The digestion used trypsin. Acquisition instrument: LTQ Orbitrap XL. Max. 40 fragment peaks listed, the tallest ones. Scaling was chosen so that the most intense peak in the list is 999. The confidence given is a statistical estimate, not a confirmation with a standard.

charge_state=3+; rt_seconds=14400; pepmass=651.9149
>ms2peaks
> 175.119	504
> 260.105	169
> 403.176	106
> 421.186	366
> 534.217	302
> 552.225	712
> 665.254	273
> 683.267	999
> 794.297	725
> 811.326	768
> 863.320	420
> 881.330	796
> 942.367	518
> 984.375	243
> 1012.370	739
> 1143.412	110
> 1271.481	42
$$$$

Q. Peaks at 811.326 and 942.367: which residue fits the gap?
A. The difference is 131.041, which corresponds to methionine (M), residue mass 131.040.

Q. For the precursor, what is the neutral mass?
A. Using (m/z − 1.00728) × 3, the mass is 1952.723 Da.

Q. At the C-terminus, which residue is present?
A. Residue: arginine (R).

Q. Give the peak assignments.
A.
175.12  y1
421.19  y3
552.23  y4
683.27  y5
811.33  y6
942.37  y7
403.18  b3
534.22  b4
665.25  b5
794.30  b6
881.33  b7
1012.37  b8
1143.41  b9
1271.48  b10
863.32  b7-H2O
984.38  a8
260.11  MQ internal

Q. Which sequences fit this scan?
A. RMDMMESMMQMMMDR, confident, 99%

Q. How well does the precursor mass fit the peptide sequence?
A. From the calculated m/z, 651.9152, an error of -0.5 ppm follows.

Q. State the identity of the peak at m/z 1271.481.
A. m/z 1271.481 corresponds to b10, i.e. the first 10 residues (RMDMMESMMQ), charge 1+.